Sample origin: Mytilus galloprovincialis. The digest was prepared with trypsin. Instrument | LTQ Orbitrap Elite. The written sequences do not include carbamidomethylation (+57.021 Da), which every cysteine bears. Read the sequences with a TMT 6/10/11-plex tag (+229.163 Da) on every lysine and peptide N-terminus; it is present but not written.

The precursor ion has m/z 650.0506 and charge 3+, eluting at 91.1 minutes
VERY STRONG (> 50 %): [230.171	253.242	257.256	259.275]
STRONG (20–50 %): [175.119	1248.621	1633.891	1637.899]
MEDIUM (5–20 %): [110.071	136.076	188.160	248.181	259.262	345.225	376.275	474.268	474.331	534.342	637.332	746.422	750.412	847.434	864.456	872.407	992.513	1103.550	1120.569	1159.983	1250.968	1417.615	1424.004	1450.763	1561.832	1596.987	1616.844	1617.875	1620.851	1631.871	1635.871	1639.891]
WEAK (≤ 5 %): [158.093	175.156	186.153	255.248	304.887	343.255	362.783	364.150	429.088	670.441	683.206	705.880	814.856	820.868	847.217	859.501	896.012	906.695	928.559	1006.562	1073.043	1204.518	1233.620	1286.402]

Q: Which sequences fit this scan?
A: LKQQQNLYEAVR
P(correct): 99%

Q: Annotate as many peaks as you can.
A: 230.17 intact tag, 175.12 y1, 1248.62 y10, 1120.57 y9, 864.46 y7, 992.51 y8, 345.23 y3, 750.41 y6, 136.08 Imm-Y, 637.33 y5, 1103.55 y9-NH3, 534.34 b5-NH3++, 474.27 y4, 847.43 y7-NH3, 343.26 b1, 158.09 y1-NH3, 364.15 int YEA

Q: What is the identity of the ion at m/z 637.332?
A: m/z 637.332 = y5; the last 5 residues (YEAVR), charge 1+.

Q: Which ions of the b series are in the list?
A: b1.

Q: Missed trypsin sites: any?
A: Missed cleavage count: 1; located after K2.